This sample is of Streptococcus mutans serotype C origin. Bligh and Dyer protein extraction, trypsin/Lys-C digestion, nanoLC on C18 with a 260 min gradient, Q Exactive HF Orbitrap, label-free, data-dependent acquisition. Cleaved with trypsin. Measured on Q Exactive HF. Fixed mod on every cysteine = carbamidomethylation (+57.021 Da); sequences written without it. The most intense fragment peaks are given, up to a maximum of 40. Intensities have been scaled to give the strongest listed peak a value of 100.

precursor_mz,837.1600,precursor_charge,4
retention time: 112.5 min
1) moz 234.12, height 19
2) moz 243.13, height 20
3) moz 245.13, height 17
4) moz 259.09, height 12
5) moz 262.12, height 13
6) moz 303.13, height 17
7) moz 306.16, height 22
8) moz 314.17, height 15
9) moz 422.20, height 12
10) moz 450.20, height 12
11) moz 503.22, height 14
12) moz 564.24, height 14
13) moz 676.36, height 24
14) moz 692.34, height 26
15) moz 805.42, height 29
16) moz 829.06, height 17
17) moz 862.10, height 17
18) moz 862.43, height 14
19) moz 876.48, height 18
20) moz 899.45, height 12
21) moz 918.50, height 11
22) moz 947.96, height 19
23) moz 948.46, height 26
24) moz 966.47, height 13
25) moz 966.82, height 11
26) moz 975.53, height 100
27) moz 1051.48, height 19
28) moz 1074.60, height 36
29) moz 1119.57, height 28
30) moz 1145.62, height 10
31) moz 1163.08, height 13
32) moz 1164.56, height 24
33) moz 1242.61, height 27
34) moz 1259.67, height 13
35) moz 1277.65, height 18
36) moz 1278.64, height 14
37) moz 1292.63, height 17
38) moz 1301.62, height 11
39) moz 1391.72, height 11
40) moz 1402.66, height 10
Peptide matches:
- TSNFAELVCSNSFRGDSLTNAVGLLKEEMR | probable, 90%
Modifications: only the fixed ones
Calculated monoisotopic mass: 3344.6129 Da
Intensity explained: 58%
Source protein: Methylenetetrahydrofolate--tRNA-(uracil-5-)-methyltransferase TrmFO (trmFO, P05428)
Position in protein: 45-74
Taxon: Streptococcus mutans
Observed mass: 3344.611 Da
Order not shown by the fragments: T1-N3, A5-E6, L7-V8, C9-T19, M29-R30
Assigned peaks: [(975.53, "y8"), (1074.60, "y9"), (805.42, "y6"), (1242.61, "y22^2+"), (692.34, "y5"), (306.16, "y2"), (243.13, "int(EL)"), (234.12, "int(NF-CO)"), (303.13, "b3"), (314.17, "int(AEL)"), (862.43, "b8"), (564.24, "y4"), (503.22, "b5-H2O"), (262.12, "int(NF)"), (1259.67, "y11"), (422.20, "a4"), (899.45, "y24^3+"), (450.20, "b4"), (259.09, "int(EE)"), (918.50, "y7"), (1145.62, "y10")]